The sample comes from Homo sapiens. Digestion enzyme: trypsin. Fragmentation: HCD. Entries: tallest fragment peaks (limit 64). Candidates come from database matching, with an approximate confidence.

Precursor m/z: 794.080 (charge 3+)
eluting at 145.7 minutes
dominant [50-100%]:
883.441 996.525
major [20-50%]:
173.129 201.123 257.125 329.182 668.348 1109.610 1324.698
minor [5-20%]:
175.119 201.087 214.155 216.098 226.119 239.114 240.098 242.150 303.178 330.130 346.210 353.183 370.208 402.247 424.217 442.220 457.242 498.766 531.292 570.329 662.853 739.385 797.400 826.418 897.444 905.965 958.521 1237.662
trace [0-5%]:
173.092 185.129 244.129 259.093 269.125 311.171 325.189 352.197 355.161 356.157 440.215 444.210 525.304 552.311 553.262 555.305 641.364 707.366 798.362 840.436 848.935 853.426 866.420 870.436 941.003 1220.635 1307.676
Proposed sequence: SLQQLAEER[+0.9840]SQLLGSAHEVQR
Chance of being right: 99%
Modifications: citrullination on R9; Molecular formula: C99H166N32O36; Share of listed intensity explained: 81%; Backbone bonds with an ion: 17 of 20; Source protein: Spectrin alpha chain, non-erythrocytic 1 (SPTAN1, Q13813); Position in protein: 1217-1237; Protein's organism: Homo sapiens; Neutral mass: 2379.218 Da; Order not fixed by the main ion series: S1-L2, E7-R9
Ions assigned: {"173.092": "AE-CO internal", "173.129": "a2", "175.119": "y1", "185.129": "LA internal", "201.087": "AE internal", "201.123": "b2", "214.155": "LQ-CO internal", "216.098": "SQ internal", "242.150": "LQ internal", "257.125": "QQ internal", "259.093": "EE internal", "303.178": "y2", "311.171": "b3-H2O", "329.182": "b3", "330.130": "AEE internal", "370.208": "LQQ internal", "402.247": "y3", "440.215": "b4-NH3", "442.220": "y8^2", "457.242": "b4", "498.766": "y9^2", "531.292": "y4", "552.311": "b5-H2O", "555.305": "y10^2", "570.329": "b5", "641.364": "b6", "662.853": "y12^2", "668.348": "y5", "739.385": "y6", "797.400": "y14-NH3^2", "826.418": "y7", "866.420": "y8-NH3", "870.436": "y15^2", "883.441": "y8", "897.444": "y16-NH3^2", "905.965": "y16^2", "996.525": "y9", "1109.610": "y10", "1220.635": "y11-NH3", "1237.662": "y11", "1307.676": "y12-NH3", "1324.698": "y12"}